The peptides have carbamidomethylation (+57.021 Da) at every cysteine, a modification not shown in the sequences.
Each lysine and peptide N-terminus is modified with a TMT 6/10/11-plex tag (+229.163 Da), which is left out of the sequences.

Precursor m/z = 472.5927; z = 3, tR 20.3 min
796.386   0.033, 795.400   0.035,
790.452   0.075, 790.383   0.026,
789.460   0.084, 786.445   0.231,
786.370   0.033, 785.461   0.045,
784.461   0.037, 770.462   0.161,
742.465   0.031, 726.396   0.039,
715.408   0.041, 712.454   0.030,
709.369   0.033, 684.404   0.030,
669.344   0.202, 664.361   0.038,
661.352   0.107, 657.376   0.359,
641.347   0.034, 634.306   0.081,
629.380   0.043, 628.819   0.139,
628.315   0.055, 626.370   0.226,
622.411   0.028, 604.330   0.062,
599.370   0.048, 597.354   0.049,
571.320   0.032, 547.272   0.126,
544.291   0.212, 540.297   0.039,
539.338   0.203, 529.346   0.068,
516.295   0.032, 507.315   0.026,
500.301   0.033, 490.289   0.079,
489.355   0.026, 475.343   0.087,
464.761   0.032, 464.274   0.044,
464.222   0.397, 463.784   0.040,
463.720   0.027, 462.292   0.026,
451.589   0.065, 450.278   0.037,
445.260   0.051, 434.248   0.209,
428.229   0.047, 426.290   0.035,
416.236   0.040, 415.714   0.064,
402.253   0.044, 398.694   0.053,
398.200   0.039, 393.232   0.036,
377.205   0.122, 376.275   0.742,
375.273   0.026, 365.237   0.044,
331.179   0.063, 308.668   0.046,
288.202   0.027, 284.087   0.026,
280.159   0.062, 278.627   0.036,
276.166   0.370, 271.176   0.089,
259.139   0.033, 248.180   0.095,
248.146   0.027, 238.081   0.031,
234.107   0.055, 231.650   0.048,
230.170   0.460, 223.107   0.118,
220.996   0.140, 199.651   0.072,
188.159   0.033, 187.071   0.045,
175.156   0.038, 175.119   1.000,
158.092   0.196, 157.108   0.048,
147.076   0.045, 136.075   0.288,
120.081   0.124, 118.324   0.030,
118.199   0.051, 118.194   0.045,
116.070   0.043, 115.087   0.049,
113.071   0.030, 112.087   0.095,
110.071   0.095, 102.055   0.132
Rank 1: M[+15.9949]INGESYK (confidence 99%)
Modified residues: oxidation on M1; Formula: C56[13C]8H104N12[15N]2O19S; Theoretical neutral mass: 1414.7532 Da; Explained intensity: 27%; Backbone bonds with an ion: 7 of 7; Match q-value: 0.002; From protein: Adenylyl-sulfate reductase subunit alpha (DQK91_00230, A0A6P1ZPA3); Protein's organism: Oceanidesulfovibrio marinus; Observed mass: 1414.756 Da
Fragment assignments: imm. E = 102.055 | imm. Y = 136.075 | whole tag = 230.170 | y1 = 376.275 | b1 = 377.205 | b2-CH4SO = 426.290 | a2 = 462.292 | b2 = 490.289 | y2 = 539.338 | b4-CH4SO = 597.354 | b3 = 604.330 | y3 = 626.370 | b4 = 661.352 | b5-CH4SO = 726.396 | y5-NH3 = 795.400

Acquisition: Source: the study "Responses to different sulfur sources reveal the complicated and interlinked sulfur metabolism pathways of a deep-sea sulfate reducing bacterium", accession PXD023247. The sample originates from Oceanidesulfovibrio marinus. Experimental condition: run type: fraction series; strain: CS1; material: cells. The protein sample was treated with trypsin for digestion. The instrument was Q Exactive Plus, and the fragmentation method was HCD.